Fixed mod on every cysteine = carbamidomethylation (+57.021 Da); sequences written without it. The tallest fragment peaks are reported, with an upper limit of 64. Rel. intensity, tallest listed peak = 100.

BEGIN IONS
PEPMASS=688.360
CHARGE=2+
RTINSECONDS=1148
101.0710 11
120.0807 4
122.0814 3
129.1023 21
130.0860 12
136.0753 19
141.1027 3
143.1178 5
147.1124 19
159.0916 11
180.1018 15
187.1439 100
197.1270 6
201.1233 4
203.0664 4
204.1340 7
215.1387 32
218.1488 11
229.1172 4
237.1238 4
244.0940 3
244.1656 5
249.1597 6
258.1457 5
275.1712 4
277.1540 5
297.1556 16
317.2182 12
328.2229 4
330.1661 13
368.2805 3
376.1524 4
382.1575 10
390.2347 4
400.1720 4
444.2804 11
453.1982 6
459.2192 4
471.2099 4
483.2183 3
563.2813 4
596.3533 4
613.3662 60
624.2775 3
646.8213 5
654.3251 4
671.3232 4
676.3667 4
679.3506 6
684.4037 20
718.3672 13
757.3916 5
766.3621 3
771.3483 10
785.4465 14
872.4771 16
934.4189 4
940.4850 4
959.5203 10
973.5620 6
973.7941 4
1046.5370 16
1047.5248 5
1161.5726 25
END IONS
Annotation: 147.11 y1, 204.13 y2, 317.22 y3, 613.37 y6, 684.40 y7, 785.45 y8, 872.48 y9, 959.52 y10, 1046.54 y11, 1161.57 y12, 215.14 b2, 330.17 b3, 129.10 y1-18, 130.09 y1-17, 197.13 b2-18, 187.14 a2, 679.35 precursor-18^2, 201.12 int LD-28, 203.07 int DS, 229.12 int LD, 297.16 int PAQ, 101.07 imm(Q)
Sequence: TLDSSSTAPAQLGK
Probability: 99%
Mods: none
Elemental formula: C57H98N16O23
Monoisotopic mass: 1374.6991 Da
Backbone bonds with an ion: 10 of 13
From protein: Signal recognition particle receptor subunit beta (SRPRB, Q9Y5M8)
Organism: Homo sapiens
Order taken from the database: T1-L2, P9-Q11

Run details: Sample: Homo sapiens. Recorded for this sample: method: Q Exactive, LC-MS/MS. Fragmentation = HCD.